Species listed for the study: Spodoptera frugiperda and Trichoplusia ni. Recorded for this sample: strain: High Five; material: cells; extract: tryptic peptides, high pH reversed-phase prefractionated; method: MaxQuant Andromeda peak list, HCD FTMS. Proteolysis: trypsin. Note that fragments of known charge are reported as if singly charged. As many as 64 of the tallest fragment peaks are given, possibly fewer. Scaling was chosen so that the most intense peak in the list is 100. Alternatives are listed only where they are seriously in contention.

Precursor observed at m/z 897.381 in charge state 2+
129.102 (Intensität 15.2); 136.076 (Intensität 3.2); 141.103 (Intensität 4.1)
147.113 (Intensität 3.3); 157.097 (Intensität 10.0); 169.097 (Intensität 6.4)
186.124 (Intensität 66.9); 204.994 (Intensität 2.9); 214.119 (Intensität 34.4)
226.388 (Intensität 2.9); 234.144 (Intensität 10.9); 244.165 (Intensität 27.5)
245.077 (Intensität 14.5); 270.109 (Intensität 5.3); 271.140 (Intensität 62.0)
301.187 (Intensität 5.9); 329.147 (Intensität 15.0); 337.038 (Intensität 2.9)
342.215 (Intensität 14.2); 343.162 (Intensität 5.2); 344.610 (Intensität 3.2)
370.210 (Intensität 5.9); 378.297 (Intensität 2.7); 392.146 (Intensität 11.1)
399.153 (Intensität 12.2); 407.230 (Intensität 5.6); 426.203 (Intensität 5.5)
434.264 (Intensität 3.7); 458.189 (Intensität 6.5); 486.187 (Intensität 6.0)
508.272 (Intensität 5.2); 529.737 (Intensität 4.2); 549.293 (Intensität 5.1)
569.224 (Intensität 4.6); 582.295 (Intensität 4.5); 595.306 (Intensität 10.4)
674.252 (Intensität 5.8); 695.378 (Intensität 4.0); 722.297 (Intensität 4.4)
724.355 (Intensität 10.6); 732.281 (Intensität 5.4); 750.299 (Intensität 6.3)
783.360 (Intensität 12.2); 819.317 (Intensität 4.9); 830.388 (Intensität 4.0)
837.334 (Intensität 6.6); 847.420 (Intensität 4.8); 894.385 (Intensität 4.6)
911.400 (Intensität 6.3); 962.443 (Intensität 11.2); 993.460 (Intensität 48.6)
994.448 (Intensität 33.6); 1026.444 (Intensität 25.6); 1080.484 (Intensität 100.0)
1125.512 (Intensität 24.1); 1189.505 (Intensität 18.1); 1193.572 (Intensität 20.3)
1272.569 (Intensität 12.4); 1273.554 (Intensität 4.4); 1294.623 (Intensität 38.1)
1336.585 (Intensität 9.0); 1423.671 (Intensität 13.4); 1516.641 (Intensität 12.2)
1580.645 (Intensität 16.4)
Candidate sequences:
1) NVDEFYDQSM[Oxidation]DSISK	99%
Molecular formula: C75H112N18O31S; Calculated mass: 1792.7462 Da; Share of listed intensity explained: 38%; Bond coverage: 10 of 14; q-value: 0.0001; Protein match: Nuclear cap-binding protein subunit 3 (LOC113506120, A0A7E5WVB3); Protein positions: 205-219; Taxon: Trichoplusia ni; Neutral mass: 1792.747 Da
Fragment annotation: 147.113 (y1) | 234.144 (y2) | 434.264 (y4) | 549.293 (y5) | 783.360 (y7) | 1026.444 (y9) | 1189.505 (y10) | 1336.585 (y11) | 1580.645 (y13) | 214.119 (b2) | 329.147 (b3) | 458.189 (b4) | 129.102 (y1-H2O) | 847.420 (y8-CH4SO) | 894.385 (y8-NH3) | 962.443 (y9-CH4SO) | 1125.512 (y10-CH4SO) | 1272.569 (y11-CH4SO) | 1516.641 (y13-CH4SO) | 750.299 (b6-H2O) | 186.124 (a2) | 392.146 (int DEF) | 136.076 (immonium Y)